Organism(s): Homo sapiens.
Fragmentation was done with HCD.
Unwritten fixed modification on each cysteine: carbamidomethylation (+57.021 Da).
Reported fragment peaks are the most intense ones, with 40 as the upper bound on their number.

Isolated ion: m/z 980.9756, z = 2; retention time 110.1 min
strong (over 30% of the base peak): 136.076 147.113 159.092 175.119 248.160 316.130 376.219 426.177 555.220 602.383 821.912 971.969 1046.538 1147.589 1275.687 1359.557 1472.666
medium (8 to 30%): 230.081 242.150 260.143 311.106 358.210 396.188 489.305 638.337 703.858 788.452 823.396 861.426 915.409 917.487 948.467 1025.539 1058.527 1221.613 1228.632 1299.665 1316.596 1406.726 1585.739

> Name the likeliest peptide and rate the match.
[Gln->pyro-Glu]-QQWEMKTEEADLLQTK
How sure: 0.99

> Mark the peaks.
555.220: b4
1147.589: y10
248.160: y2
602.383: y5
971.969: p-H2O^2+
426.177: b3
1359.557: b11
1046.538: y9
376.219: y3
159.092: W immonium
1275.687: y11
147.113: y1
316.130: internal WE
703.858: y12^2+
788.452: y7
489.305: y4
917.487: y8
242.150: internal LQ
1406.726: y12
861.426: y14^2+
915.409: b7
358.210: y3-H2O
638.337: y11^2+
1585.739: b13
260.143: internal MK

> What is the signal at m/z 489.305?
The annotation at m/z 489.305 is y4, which stands for the last 4 residues (LQTK), charge 1+.

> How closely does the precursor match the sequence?
Theoretical m/z = 980.9697, thus error = +6.0 ppm.

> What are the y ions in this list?
y1, y2, y3, y4, y5, y7, y8, y9, y10, y11, y12 and y14.

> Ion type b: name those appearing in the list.
b3, b4, b7, b11 and b13.